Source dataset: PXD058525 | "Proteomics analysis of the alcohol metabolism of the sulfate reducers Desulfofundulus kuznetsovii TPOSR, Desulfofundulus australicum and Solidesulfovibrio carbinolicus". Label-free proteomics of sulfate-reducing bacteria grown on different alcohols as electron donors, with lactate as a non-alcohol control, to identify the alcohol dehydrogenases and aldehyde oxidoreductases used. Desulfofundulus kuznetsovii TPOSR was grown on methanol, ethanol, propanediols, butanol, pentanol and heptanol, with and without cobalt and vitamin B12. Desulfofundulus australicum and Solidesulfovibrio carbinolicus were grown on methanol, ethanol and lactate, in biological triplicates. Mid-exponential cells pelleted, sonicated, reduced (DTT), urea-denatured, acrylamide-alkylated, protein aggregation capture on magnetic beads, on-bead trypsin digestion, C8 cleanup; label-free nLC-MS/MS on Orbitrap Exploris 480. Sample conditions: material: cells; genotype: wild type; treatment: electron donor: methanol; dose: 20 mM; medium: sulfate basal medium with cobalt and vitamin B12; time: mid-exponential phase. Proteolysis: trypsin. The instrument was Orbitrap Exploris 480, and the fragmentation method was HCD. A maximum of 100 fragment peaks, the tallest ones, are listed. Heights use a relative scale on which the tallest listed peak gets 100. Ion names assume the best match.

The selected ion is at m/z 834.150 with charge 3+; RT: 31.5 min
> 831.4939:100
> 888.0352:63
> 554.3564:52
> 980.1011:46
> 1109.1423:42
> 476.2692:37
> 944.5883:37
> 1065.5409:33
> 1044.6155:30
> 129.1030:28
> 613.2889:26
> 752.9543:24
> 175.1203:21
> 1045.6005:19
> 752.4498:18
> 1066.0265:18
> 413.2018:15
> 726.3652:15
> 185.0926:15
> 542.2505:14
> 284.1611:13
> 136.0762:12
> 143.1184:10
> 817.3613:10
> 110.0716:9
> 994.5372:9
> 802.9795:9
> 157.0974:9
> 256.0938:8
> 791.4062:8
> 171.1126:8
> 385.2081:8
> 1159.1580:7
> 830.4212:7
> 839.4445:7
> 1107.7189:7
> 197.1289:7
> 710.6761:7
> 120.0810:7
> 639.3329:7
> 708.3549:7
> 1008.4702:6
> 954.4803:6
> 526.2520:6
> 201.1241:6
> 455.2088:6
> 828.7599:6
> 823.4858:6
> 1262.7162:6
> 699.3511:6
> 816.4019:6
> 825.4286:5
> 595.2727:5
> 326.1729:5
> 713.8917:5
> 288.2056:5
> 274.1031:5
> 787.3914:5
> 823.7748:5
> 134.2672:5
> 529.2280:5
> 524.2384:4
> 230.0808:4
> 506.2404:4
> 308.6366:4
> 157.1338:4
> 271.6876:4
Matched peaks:
internal IG-CO: 143.1184
a2: 157.0974
internal IG: 171.1126
y1: 175.1203
b2: 185.0926
internal PV: 197.1289
b3: 284.1611
y2: 288.2056
internal PVE: 326.1729
a4: 385.2081
b4: 413.2018
b5-H2O: 524.2384
internal PVEEA: 526.2520
b5: 542.2505
y9++: 554.3564
b6-H2O: 595.2727
b6: 613.2889
b7-H2O: 708.3549
b7: 726.3652
y13++: 752.4498
y13++ isotope: 752.9543
y14++: 802.9795
y15++: 831.4939
b8: 839.4445
y16++: 888.0352
y17++: 944.5883
y18++: 980.1011
y19++: 1044.6155
y9: 1107.7189
y20++: 1109.1423
Possible identities:
- SPVEEALIGTPIADPKRPVEILR 99%
Elemental formula: C112H190N30O34 | Matched intensity: 65% | Bonds covered: 12 of 22 | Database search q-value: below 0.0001